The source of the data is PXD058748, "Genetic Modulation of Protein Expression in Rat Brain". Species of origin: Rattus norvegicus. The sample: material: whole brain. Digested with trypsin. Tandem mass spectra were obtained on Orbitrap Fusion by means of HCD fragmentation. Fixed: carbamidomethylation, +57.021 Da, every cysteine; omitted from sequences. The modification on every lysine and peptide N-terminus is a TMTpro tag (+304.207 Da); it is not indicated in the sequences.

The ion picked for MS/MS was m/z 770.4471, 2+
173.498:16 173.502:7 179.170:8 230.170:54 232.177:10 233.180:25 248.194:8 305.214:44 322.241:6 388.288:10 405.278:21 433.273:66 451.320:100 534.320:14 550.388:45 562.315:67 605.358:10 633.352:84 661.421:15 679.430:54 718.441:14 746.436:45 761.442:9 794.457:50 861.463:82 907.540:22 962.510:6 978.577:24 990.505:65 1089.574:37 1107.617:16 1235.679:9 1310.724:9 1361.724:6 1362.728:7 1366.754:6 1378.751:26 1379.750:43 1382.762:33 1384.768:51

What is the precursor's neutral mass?
The neutral mass is 1538.880 Da, from (m/z − 1.00728) × 2.

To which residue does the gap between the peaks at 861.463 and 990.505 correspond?
Here the gap is 129.042, a match for glutamate (E) with its residue mass of 129.043.

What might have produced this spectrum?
{"QEAIDEVK": "near certain, 99%"}

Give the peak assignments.
y1 at 451.320, b3 at 633.352, b5 at 861.463, b2 at 562.315, b1 at 433.273, b6 at 990.505, y3 at 679.430, y4 at 794.457, b4 at 746.436, y2 at 550.388, intact tag at 305.214, b7 at 1089.574, y6 at 978.577, y5 at 907.540, a1 at 405.278, y7 at 1107.617, y3-H2O at 661.421, a4 at 718.441, a2 at 534.320, a3 at 605.358, prec-H2O++ at 761.442, a6 at 962.510

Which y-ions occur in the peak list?
y1, y2, y3, y4, y5, y6 and y7.

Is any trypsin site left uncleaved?
Zero missed sites.